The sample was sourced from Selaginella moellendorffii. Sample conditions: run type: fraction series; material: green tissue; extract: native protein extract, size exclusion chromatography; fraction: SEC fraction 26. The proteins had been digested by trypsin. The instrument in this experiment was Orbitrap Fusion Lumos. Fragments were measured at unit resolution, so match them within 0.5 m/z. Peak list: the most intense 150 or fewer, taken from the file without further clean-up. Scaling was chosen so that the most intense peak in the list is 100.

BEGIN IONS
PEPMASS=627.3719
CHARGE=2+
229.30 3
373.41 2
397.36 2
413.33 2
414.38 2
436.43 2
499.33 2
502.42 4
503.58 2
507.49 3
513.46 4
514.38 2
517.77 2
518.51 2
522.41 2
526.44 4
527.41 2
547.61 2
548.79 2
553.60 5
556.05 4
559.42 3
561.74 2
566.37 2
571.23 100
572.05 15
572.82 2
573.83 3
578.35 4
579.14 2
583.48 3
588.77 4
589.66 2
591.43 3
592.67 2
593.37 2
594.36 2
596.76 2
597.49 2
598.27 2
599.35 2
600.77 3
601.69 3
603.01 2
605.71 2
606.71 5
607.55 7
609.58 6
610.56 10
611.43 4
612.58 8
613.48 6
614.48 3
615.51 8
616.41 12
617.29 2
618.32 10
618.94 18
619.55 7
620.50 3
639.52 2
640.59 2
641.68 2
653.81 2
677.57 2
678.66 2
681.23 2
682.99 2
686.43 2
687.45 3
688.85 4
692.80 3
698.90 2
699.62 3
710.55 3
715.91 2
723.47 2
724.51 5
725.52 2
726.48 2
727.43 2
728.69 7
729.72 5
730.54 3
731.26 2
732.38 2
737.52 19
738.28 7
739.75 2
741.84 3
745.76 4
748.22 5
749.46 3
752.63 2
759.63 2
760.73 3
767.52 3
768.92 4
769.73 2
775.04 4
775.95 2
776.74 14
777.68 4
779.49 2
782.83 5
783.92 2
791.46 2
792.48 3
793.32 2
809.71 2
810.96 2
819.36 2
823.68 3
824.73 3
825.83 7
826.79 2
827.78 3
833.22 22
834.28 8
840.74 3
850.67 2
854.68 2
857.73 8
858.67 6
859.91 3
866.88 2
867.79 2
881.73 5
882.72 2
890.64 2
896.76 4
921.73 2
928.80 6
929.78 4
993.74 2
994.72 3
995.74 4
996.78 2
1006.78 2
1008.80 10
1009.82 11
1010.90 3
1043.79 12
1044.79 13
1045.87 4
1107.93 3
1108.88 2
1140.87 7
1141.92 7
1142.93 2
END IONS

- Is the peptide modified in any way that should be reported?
  No.

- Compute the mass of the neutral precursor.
  1252.729 Da, calculated as (m/z − 1.00728) × 2.

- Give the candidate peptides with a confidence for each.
  * IPDAEILEIIK, 0.99

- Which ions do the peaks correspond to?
  502.42,y4
615.51,y5
728.69,y6
857.73,y7
928.80,y8
1043.79,y9
1140.87,y10
571.23,y10++
397.36,b4
526.44,b5
752.63,b7
994.72,b9
618.32,parent-H2O++
929.78,y8 isotope

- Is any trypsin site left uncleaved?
  No site was missed.

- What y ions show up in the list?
  y4, y5, y6, y7, y8, y9 and y10.

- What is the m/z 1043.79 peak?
  That peak, m/z 1043.79, is y9: the last 9 residues (DAEILEIIK), charge 1+.